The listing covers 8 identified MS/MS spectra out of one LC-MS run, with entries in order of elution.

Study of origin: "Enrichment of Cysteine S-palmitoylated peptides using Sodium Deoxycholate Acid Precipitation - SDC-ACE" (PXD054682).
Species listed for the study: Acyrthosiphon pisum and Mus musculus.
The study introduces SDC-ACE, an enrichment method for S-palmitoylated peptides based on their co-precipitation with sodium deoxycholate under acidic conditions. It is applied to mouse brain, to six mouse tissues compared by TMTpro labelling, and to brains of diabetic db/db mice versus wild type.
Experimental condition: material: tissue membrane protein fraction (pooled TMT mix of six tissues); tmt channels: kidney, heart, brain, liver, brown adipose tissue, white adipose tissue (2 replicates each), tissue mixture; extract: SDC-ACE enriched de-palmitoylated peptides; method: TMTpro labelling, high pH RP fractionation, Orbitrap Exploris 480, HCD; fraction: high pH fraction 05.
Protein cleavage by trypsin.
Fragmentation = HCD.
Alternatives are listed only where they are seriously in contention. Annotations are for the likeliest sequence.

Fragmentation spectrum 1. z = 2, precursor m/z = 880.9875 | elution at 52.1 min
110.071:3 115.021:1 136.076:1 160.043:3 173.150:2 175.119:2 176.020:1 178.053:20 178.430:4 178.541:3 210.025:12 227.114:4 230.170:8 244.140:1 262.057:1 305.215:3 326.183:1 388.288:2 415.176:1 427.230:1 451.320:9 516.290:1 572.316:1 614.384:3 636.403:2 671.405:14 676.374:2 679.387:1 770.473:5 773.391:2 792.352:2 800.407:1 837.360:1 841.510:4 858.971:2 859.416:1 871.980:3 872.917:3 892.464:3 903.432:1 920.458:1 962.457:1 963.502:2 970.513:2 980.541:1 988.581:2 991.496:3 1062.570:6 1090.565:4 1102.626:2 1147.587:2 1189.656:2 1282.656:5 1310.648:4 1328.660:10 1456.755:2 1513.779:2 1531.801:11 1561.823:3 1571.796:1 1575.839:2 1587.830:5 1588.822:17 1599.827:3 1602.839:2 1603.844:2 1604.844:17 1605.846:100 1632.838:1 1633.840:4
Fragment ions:
* 671.405 = y3
* 451.320 = y1
* 1062.570 = a10
* 1282.656 = a12
* 770.473 = y4
* 227.114 = b2-NH3
* 1090.565 = b10
* 1310.648 = b12
* 841.510 = y5
* 991.496 = b9
* 305.215 = tag ion
* 614.384 = y2
* 871.980 = p-H2O++
* 892.464 = a8
* 773.391 = b7
* 1147.587 = b11
* 963.502 = a9
* 988.581 = y6
* 1189.656 = y8
* 1102.626 = y7
* 920.458 = b8
* 136.076 = Y immonium
* 903.432 = b8-NH3
* 326.183 = b3-NH3
* 244.140 = b2
* 427.230 = b4-NH3
* 572.316 = b5
Leading candidate: SRVTQSNFAVGYK[TMTpro] - 0.99
PTMs: a TMTpro tag on K13 | Matched intensity: 26% | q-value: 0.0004 | Protein's organism: Mus musculus

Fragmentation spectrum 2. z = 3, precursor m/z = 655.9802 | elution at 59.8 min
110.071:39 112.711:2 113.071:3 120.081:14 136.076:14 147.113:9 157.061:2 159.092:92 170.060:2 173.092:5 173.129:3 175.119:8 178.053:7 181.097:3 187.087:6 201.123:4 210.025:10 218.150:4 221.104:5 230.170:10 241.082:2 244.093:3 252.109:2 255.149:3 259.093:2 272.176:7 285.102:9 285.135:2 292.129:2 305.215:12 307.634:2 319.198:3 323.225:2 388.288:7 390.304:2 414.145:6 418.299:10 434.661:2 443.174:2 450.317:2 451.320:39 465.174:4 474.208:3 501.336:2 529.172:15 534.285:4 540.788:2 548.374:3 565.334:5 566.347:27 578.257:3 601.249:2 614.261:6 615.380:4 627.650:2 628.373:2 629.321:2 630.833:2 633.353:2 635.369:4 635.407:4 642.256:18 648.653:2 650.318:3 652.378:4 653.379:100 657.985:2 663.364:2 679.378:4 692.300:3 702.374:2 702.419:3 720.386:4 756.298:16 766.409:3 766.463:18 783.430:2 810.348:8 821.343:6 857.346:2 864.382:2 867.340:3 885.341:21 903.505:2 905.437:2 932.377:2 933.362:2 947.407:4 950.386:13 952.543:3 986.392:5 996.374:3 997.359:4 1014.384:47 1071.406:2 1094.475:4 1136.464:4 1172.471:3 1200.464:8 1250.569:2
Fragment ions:
* 653.379 = y3
* 159.092 = W immonium
* 1014.384 = b8
* 110.071 = H immonium
* 451.320 = y1
* 566.347 = y2
* 885.341 = b7
* 642.256 = b5
* 766.463 = y4
* 756.298 = b6
* 529.172 = b4
* 950.386 = b8-CH4SO
* 305.215 = tag ion
* 285.102 = b2
* 1200.464 = b9
* 821.343 = b7-CH4SO
* 614.261 = a5
* 414.145 = b3
* 221.104 = b2-CH4SO
* 986.392 = a8
* 1136.464 = b9-CH4SO
* 997.359 = b8-NH3
* 635.369 = y3-H2O
* 201.123 = int(IS)
* 465.174 = b4-CH4SO
* 1172.471 = a9
* 578.257 = b5-CH4SO
* 996.374 = b8-H2O
* 692.300 = b6-CH4SO
* 952.543 = y5
* 173.129 = int(IS-CO)
* 244.093 = int(NE)
* 259.093 = int(EE)
* 857.346 = a7
* 241.082 = int(EE-H2O)
* 443.174 = b7++
* 434.661 = b7-NH3++
Leading candidate: M[Oxidation]HEDINEEWISDK[TMTpro] - 0.98
PTMs: oxidation on M1 and a TMTpro tag on K13 | Matched intensity: 69% | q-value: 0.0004 | Protein's organism: Mus musculus

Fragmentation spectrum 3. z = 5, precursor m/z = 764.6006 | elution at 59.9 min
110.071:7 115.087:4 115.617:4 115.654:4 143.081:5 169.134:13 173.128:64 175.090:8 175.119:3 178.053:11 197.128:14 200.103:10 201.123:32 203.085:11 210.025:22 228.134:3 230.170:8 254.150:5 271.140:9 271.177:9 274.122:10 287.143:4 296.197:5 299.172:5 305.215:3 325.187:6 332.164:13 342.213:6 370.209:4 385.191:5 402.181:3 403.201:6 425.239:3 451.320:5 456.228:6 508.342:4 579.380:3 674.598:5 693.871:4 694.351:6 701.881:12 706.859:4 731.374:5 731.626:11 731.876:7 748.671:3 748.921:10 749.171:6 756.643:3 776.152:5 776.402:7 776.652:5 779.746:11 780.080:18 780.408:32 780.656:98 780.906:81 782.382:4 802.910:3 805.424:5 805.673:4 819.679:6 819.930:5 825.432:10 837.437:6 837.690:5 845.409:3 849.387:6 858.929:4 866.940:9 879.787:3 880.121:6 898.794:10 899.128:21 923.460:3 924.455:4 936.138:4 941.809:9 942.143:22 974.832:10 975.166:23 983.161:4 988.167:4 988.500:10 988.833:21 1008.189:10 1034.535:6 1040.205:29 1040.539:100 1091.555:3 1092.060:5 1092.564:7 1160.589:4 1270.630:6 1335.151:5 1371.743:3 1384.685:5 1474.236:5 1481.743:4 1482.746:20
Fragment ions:
* 1040.539 = y22+++ isotope
* 173.128 = a2
* 780.408 = b9-H2O
* 201.123 = b2
* 1040.205 = y22+++
* 975.166 = y20+++ isotope
* 942.143 = y19+++ isotope
* 899.128 = y18+++ isotope
* 1482.746 = b15
* 780.080 = y15+++ isotope
* 332.164 = b3
* 701.881 = y9++
* 779.746 = y15+++
* 898.794 = y18+++
* 200.103 = int(AAG)
* 974.832 = y20+++
* 825.432 = y16+++
* 274.122 = int(MAA)
* 866.940 = y12++
* 941.809 = y19+++
* 271.140 = int(AAAG)
* 110.071 = H immonium
* 403.201 = b4
* 880.121 = y17+++ isotope
* 325.187 = int(AGVP)
* 456.228 = b5-H2O
* 299.172 = int(AAGV)
* 451.320 = y1
* 296.197 = int(VPV)
* 254.150 = int(GVP)
* 385.191 = b4-H2O
* 924.455 = y13++
* 508.342 = y2
* 228.134 = int(AGV)
* 802.910 = y11++
* 879.787 = y17+++
* 425.239 = int(PVVE)
* 579.380 = y3
* 402.181 = int(QC[Carbamidomethyl]L)
* 305.215 = tag ion
Leading candidate: SIMAAAGVPVVEGYHGK[TMTpro]DQSDQC[Carbamidomethyl]LREHAGK[TMTpro] - 0.99
PTMs: a TMTpro tag on K17, carbamidomethylation on C23 and a TMTpro tag on K30 | Matched intensity: 51% | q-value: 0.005 | Protein's organism: Mus musculus

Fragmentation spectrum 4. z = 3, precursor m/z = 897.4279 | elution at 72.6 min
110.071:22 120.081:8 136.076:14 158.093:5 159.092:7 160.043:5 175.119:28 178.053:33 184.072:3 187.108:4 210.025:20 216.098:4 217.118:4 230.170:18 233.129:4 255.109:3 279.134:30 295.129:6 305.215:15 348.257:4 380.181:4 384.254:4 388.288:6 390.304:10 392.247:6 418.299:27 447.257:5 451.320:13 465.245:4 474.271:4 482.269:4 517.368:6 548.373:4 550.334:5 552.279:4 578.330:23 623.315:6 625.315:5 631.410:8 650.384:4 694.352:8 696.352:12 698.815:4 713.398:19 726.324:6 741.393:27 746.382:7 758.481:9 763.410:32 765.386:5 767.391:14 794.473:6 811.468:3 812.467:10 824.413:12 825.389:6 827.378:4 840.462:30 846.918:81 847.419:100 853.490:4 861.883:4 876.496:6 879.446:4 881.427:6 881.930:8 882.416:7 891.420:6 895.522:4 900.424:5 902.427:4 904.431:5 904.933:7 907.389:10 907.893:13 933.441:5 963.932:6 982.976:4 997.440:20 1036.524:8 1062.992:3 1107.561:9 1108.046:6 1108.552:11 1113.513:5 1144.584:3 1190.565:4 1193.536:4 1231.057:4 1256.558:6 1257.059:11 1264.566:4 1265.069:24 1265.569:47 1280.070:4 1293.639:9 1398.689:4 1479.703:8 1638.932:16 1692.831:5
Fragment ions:
* 847.419 = y14++ isotope
* 846.918 = y14++
* 763.410 = y6
* 175.119 = y1
* 997.440 = b6
* 305.215 = tag ion
* 136.076 = Y immonium
* 907.893 = b13++ isotope
* 907.389 = b13++
* 1107.561 = y9
* 1293.639 = y10
* 1479.703 = y12
* 1036.524 = y8
* 746.382 = y6-NH3
* 904.933 = y15++ isotope
* 159.092 = W immonium
* 882.416 = b5
* 726.324 = b3
* 825.389 = b4
* 891.420 = p-NH3+++
* 876.496 = y7
* 963.932 = b14++
* 904.431 = y15++
* 1692.831 = y14
* 158.093 = y1-NH3
* 465.245 = b1
* 1193.536 = b8-NH3
* 827.378 = b12++
* 698.815 = b10++
Leading candidate: [TMTpro]-C[Carbamidomethyl]TC[Carbamidomethyl]VGN[Deamidated]GRGEWAC[Carbamidomethyl]IPYSQLR via the M+1 peak - 0.90
PTMs: a TMTpro tag on the N-terminus, carbamidomethylation on C1, carbamidomethylation on C3, deamidation on N6 and carbamidomethylation on C13 | Matched intensity: 39% | Protein's organism: Mus musculus

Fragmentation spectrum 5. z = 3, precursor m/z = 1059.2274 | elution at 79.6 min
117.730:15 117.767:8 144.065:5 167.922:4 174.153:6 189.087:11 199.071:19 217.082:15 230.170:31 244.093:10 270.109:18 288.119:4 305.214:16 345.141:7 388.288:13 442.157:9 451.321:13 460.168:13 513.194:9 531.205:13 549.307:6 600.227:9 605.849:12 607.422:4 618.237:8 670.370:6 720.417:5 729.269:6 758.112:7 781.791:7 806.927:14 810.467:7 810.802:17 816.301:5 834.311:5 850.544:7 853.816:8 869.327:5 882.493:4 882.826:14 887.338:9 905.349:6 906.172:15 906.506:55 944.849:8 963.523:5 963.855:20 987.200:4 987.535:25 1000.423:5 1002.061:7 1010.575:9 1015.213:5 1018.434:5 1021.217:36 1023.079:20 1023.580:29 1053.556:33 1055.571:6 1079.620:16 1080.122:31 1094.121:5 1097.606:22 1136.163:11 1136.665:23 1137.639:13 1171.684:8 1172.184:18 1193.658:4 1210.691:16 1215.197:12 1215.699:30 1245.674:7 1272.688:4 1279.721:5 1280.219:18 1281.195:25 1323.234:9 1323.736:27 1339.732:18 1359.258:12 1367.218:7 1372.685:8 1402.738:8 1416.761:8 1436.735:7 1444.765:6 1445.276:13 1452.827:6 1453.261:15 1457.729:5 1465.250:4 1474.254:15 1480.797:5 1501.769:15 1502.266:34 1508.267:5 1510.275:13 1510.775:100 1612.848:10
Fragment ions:
* 1053.556 = p-NH3+++
* 1080.122 = y13++ isotope
* 1215.699 = y16++ isotope
* 1023.580 = y12++ isotope
* 1136.665 = y14++ isotope
* 1097.606 = y7
* 1023.079 = y12++
* 199.071 = b2-H2O
* 1339.732 = y9
* 270.109 = b3-H2O
* 1172.184 = y15++ isotope
* 1079.620 = y13++
* 305.214 = tag ion
* 1210.691 = y8
* 217.082 = b2
* 806.927 = y11++
* 451.321 = y1
* 531.205 = b6
* 460.168 = b5
* 605.849 = y8++
* 1215.197 = y16++
* 189.087 = a2
* 1136.163 = y14++
* 1612.848 = y11
* 244.093 = int(AGD)
* 1010.575 = y6
* 442.157 = b5-H2O
* 887.338 = b10-H2O
* 513.194 = b6-H2O
* 1323.234 = y18++
* 600.227 = b7-H2O
* 618.237 = b7
* 1171.684 = y15++
* 850.544 = y5
* 345.141 = b4
* 549.307 = y7++
* 1452.827 = y10
* 729.269 = b8-H2O
* 670.370 = y9++
* 905.349 = b10
* 1018.434 = b11
* 816.301 = b9-H2O
* 1000.423 = b11-H2O
* 963.523 = y21+++
* 1279.721 = y17++
* 834.311 = b9
* 607.422 = y2
* 288.119 = b3
* 987.200 = y22+++
* 1193.658 = y8-NH3
Leading candidate: DTAGDASESALLK[TMTpro]C[Carbamidomethyl]IELSC[Carbamidomethyl]GSVRK[TMTpro] - 0.99
PTMs: a TMTpro tag on K13, carbamidomethylation on C14, carbamidomethylation on C19 and a TMTpro tag on K24 | Matched intensity: 46% | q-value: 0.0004 | Protein's organism: Mus musculus

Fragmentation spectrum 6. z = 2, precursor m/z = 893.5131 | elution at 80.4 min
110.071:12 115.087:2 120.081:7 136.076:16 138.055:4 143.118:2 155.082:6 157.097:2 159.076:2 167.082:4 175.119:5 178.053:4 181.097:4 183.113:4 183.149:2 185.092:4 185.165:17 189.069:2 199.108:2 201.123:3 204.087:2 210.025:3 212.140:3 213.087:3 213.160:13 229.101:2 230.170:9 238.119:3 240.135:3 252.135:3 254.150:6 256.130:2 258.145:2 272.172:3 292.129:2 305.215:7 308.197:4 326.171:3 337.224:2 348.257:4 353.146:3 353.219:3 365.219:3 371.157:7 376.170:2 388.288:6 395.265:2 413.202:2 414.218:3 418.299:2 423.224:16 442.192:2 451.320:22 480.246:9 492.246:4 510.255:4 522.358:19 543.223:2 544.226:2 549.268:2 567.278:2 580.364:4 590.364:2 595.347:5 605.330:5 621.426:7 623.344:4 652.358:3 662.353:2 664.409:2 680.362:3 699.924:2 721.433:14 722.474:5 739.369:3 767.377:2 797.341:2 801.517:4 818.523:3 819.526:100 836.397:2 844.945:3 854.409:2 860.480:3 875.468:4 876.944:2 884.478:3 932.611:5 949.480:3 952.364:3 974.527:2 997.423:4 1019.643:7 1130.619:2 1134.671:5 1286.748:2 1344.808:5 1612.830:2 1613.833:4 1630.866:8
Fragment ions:
* 819.526 = y5
* 451.320 = y1
* 522.358 = y2
* 423.224 = int(PPLD)
* 721.433 = y11++
* 621.426 = y3
* 1019.643 = y7
* 305.215 = tag ion
* 254.150 = int(VGP)
* 932.611 = y6
* 1134.671 = y8
* 1344.808 = y10
* 722.474 = y4
* 510.255 = int(PPLDS)
* 801.517 = y5-H2O
* 308.197 = int(PPL)
* 623.344 = int(PPLDSI)
* 252.135 = int(GPP)
* 326.171 = int(PLD)
* 365.219 = int(GPPL)
* 949.480 = b10-H2O
* 189.069 = b2
* 836.397 = b9-H2O
* 854.409 = b9
* 413.202 = int(PLDS)
* 767.377 = b8
Leading candidate: MGVGPPLDSIPTVAK[TMTpro] - 0.99
PTMs: a TMTpro tag on K15 | Matched intensity: 47% | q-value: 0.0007 | Protein's organism: Mus musculus

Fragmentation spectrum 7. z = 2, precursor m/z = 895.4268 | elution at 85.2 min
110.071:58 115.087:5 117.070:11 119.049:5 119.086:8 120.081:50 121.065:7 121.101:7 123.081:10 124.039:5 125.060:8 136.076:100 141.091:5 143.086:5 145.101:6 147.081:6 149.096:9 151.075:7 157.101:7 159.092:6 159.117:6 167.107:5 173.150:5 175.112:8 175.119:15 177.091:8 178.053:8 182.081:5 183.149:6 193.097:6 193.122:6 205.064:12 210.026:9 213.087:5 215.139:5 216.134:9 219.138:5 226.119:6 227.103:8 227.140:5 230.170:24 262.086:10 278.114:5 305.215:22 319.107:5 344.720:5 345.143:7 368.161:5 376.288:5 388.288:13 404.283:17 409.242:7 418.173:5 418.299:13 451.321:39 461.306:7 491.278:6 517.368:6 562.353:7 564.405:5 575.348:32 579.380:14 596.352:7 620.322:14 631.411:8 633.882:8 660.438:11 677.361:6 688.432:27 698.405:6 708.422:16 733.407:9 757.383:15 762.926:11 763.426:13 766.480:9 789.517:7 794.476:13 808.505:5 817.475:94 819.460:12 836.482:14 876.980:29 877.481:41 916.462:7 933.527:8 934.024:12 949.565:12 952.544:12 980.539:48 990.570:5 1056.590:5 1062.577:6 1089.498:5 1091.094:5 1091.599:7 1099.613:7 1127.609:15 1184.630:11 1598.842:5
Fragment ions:
* 136.076 = Y immonium
* 817.475 = b5
* 120.081 = F immonium
* 980.539 = b6
* 575.348 = b3
* 688.432 = b4
* 305.215 = tag ion
* 404.283 = b1
* 1127.609 = b7
* 952.544 = a6
* 660.438 = a4
* 1184.630 = b8
* 262.086 = int(GM[Oxidation]G)
* 345.143 = y2
* 461.306 = b2
* 1099.613 = a7
* 182.081 = y1
* 368.161 = int(YFG)
* 376.288 = a1
* 278.114 = int(GGY)
* 319.107 = int(GM[Oxidation]GG)
Leading candidate: [TMTpro]-VGNIEYFGM[Oxidation]GGYY - 0.99
PTMs: a TMTpro tag on the N-terminus and oxidation on M9 | Matched intensity: 39% | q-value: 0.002 | Protein's organism: Mus musculus

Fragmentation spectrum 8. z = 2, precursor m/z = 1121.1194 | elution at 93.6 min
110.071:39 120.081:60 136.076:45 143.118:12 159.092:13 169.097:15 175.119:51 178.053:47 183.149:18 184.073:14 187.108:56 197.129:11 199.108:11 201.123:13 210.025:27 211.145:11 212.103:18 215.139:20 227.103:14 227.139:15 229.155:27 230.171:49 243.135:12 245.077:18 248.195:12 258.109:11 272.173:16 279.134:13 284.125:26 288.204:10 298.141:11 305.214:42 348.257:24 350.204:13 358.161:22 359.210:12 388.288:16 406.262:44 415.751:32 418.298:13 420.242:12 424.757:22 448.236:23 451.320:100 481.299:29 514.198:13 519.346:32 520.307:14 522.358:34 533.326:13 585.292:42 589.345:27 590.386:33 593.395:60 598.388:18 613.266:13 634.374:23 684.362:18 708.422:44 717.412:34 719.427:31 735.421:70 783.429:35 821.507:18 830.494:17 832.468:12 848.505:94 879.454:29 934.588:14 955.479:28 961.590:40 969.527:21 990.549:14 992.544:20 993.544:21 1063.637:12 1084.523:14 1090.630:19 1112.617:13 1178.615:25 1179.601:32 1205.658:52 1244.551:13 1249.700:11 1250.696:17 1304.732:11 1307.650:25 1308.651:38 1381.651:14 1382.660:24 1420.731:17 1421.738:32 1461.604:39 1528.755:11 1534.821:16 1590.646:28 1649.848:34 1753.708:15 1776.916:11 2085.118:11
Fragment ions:
* 451.320 = y1
* 593.395 = y3
* 406.262 = b1
* 708.422 = y4
* 305.214 = tag ion
* 1308.651 = b9 isotope
* 522.358 = y2
* 590.386 = b3
* 519.346 = b2
* 719.427 = b4
* 879.454 = b5
* 1178.615 = b8
* 1307.650 = b9
* 358.161 = int(DEL)
* 993.544 = b6 isotope
* 992.544 = b6
* 821.507 = y5
* 1420.731 = b10
* 934.588 = y6
* 1063.637 = y7
* 258.109 = int(N[Deamidated]AA)
* 1249.700 = y9
Leading candidate: [TMTpro]-TIAEC[Carbamidomethyl]LADELIN[Deamidated]AAK[TMTpro] - 0.99
PTMs: a TMTpro tag on the N-terminus, carbamidomethylation on C5, deamidation on N12 and a TMTpro tag on K15 | Matched intensity: 27% | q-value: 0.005